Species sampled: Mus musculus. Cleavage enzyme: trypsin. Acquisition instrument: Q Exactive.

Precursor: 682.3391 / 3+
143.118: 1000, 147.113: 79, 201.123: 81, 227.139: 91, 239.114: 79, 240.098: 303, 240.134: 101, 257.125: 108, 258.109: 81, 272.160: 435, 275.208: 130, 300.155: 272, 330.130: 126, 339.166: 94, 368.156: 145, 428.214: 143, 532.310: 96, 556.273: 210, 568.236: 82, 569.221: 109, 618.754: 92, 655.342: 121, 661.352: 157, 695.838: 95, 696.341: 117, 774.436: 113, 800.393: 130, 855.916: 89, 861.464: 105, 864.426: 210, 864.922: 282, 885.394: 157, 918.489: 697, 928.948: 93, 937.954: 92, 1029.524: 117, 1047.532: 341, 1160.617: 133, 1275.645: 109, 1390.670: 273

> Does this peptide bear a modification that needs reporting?
Affirmative: carbamidomethylation on the N-terminus.

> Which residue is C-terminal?
Lysine [K].

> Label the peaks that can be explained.
147.113	y1 +K
275.208	y2 +K
532.310	y4 +QE
661.352	y5 +E
774.436	y6 +L
861.464	y7 +S
918.489	y8 +G
1047.532	y9 +E
1160.617	y10 +L
1275.645	y11 +D
1390.670	y12 +D
695.838	y12^2
937.954	y16^2
300.155	b2 +[Carbamidomethyl]-LE
428.214	b3 +Q
556.273	b4 +Q
655.342	b5 +V
885.394	b7 +DD
1029.524	y9-18
800.393	y14-18^2
864.426	y15-18^2
864.922	y15-17^2
928.948	y16-18^2
143.118	a1
272.160	a2
201.123	int. SL
240.098	int. EQ-18
257.125	int. QQ
258.109	int. EQ
330.130	int. VDD
696.341	y12^2+i

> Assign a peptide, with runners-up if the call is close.
  [Carbamidomethyl]-LEQQVDDLEGSLEQEKK [0.90]

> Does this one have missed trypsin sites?
The missed-cleavage count is 1, with no cut after K16.

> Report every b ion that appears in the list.
b2, b3, b4, b5 and b7.